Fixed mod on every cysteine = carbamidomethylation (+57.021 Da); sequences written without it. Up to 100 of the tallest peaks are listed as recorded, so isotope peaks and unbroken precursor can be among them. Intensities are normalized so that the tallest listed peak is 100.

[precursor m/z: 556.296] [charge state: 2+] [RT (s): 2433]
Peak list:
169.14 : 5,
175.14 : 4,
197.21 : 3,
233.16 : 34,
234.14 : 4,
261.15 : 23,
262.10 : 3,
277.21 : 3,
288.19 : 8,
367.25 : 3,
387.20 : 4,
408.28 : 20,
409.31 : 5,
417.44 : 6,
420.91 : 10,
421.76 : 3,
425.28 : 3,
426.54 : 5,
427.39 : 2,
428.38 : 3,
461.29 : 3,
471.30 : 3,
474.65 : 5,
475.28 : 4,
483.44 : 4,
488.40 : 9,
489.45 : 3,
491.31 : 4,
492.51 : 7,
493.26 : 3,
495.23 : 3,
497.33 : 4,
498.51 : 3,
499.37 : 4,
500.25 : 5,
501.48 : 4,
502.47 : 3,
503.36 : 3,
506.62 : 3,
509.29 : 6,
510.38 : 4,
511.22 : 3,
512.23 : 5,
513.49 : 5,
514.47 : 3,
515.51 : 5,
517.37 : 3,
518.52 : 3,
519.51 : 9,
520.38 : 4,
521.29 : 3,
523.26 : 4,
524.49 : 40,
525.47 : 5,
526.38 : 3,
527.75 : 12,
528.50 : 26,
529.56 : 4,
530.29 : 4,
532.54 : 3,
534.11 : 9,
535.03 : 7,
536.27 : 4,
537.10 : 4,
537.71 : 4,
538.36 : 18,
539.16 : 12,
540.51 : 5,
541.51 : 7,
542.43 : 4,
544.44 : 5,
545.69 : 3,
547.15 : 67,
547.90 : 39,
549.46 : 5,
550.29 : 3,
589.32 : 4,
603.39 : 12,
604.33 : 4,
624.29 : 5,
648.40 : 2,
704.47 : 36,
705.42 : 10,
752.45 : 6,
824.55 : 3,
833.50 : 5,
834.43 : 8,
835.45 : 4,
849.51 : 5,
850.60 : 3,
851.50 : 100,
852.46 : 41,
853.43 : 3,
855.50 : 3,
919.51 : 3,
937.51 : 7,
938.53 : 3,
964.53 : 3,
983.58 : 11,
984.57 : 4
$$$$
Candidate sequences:
1. M(ox)IFTDTVIR (confidence 0.99)
Modified residues: oxidation on M1
Matched intensity: 50%
Backbone bonds with an ion: 7 of 8
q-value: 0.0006
Measured neutral mass: 1110.577 Da
Matched peaks: 175.14: y1 | 288.19: y2 | 488.40: y4 | 603.39: y5 | 704.47: y6 | 851.50: y7 | 964.53: y8 | 261.15: b2 | 408.28: b3 | 509.29: b4 | 624.29: b5 | 937.51: b8 | 471.30: y4-NH3 | 833.50: y7-H2O | 834.43: y7-NH3 | 491.31: b4-H2O | 919.51: b8-H2O | 233.16: a2 | 547.15: parent-H2O++ | 409.31: b3 isotope | 489.45: y4 isotope | 604.33: y5 isotope | 705.42: y6 isotope | 835.45: y7-NH3 isotope | 852.46: y7 isotope | 938.53: b8 isotope

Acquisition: Sample conditions: run type: standard; material: synthetic tryptic peptide pool. MS2 spectra: CID, acquired on Orbitrap Fusion ETD. Expect fragment mass errors of up to 0.5 m/z. Sample: chemically synthesised peptides.